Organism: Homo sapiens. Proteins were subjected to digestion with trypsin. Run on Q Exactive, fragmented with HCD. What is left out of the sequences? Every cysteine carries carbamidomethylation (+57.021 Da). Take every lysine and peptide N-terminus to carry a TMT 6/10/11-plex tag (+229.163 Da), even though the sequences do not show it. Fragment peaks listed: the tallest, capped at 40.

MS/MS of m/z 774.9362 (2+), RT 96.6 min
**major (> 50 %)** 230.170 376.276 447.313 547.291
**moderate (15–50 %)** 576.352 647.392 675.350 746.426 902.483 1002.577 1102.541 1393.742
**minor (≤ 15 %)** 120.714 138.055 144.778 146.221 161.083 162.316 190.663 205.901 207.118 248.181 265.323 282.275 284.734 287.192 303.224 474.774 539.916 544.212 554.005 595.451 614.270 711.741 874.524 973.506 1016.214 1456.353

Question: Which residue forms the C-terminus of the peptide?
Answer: K (lysine).

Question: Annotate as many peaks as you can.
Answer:
230.170: tag ion
303.224: a1
376.276: y1
447.313: y2
547.291: b3
576.352: y3
647.392: y4
675.350: b4
874.524: y6
902.483: b6
973.506: b7
1002.577: y7
1102.541: b8

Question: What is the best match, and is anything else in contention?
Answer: {"TTDQVQAEAK": "99%"}

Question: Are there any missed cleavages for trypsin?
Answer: No.